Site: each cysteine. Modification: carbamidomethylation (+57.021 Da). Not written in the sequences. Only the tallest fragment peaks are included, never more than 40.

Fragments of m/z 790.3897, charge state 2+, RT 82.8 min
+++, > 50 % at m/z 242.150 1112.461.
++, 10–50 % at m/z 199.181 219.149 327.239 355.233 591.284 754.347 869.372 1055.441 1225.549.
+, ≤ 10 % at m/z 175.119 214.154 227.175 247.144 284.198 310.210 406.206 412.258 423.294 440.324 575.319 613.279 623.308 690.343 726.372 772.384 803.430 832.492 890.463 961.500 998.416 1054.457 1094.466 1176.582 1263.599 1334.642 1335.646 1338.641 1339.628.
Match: AGIIIGGEN[Deamidated]YGQGSSR [0.99]
PTMs: deamidation on N9 | Mass error: +0.7 ppm | Share of listed intensity explained: 79% | Bonds covered: 11 of 15 | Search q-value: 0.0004 | Order not fixed by the main ion series: A1-G2, G11-Q12, G13-S15
Ion assignments: 175.119 y1, 199.181 int II-CO, 214.154 a3, 227.175 int II, 242.150 b3, 284.198 int GII, 327.239 a4, 355.233 b4, 406.206 y4, 591.284 y6, 613.279 y12++, 726.372 y14++, 754.347 y7, 869.372 y8, 998.416 y9, 1055.441 y10, 1094.466 y11-H2O, 1112.461 y11, 1225.549 y12, 1338.641 y13

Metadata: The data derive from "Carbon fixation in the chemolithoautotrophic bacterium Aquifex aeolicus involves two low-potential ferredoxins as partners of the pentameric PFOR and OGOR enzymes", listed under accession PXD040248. The sample was obtained from Aquifex aeolicus. Sample conditions: strain: VF5; material: cells; medium: SME mineral medium with thiosulfate under H2/CO2; time: late exponential phase; extract: total protein extract (5% SDS), S-Trap digestion. Proteolysis: trypsin. MS/MS on Q Exactive, fragmentation by HCD.